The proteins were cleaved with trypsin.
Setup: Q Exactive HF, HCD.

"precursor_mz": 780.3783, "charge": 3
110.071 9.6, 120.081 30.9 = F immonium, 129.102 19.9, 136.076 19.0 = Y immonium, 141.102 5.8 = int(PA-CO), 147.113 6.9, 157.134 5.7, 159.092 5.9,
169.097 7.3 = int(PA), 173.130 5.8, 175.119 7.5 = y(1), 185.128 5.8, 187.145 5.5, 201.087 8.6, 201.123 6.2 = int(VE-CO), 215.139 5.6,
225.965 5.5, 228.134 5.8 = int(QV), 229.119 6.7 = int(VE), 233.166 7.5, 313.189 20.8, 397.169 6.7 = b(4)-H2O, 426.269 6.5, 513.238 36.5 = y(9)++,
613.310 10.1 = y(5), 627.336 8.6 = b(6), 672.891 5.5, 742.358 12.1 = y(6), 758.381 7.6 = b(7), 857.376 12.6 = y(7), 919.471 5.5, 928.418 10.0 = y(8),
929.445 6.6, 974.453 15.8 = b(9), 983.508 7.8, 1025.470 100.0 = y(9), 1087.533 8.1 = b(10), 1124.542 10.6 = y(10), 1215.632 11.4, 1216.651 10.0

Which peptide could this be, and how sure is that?
EGVEVLMTDLQVPADEFAYGR (high, 99%)

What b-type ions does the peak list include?
b6, b7, b9 and b10.

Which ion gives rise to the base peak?
m/z 1025.470 is due to y(9), that is, the last 9 residues (PADEFAYGR), charge 1+.

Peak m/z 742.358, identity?
The ion y(6) gives the peak at m/z 742.358; it corresponds to the last 6 residues (EFAYGR), charge 1+.

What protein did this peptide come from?
Unconventional myosin-Ib (F2P81_021092, A0A6A4S2A2), residues 680 to 700; number of other genes with the same peptide: 2.